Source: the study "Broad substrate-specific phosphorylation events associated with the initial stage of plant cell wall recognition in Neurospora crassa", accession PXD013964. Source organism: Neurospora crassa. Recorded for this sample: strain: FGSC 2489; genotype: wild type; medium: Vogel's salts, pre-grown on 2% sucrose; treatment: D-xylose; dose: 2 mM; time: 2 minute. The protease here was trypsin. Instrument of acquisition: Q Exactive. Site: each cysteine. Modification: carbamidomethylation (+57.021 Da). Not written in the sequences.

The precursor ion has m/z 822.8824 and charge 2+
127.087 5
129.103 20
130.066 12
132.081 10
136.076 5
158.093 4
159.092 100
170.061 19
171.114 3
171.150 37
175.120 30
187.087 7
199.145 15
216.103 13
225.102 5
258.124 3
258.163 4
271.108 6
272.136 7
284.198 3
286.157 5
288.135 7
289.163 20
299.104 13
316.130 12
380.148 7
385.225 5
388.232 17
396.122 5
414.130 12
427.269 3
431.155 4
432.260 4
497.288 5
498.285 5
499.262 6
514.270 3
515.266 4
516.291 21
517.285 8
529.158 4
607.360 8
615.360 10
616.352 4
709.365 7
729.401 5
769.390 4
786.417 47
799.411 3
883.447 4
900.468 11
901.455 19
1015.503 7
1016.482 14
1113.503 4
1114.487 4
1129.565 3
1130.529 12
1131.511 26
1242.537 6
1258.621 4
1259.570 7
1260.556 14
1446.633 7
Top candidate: VVWEDDN(deam)GNVQVNR (high)
PTMs: deamidation on N7
Calculated monoisotopic mass: 1643.7540 Da
Explained intensity: 64%
Cleavages seen: 12 of 13
Protein match: NADP-specific glutamate dehydrogenase (gdh, P00369)
Species: Neurospora crassa
Precursor neutral mass: 1643.750 Da
Residues the ladder does not order: none
Peaks accounted for:
  158.093 y(1)-17
  159.092 imm W
  171.150 a(2)
  175.120 y(1)
  199.145 b(2)
  258.163 int(VW-28)
  272.136 y(2)-17
  286.157 int(VW)
  288.135 int(WE-28)
  289.163 y(2)
  316.130 int(WE)
  385.225 b(3)
  388.232 y(3)
  431.155 int(WED)
  499.262 y(4)-17
  514.270 b(4)
  516.291 y(4)
  615.360 y(5)
  729.401 y(6)
  786.417 y(7)
  901.455 y(8)
  1016.482 y(9)
  1113.503 y(10)-18
  1114.487 y(10)-17
  1131.511 y(10)
  1242.537 y(11)-18
  1260.556 y(11)
  1446.633 y(12)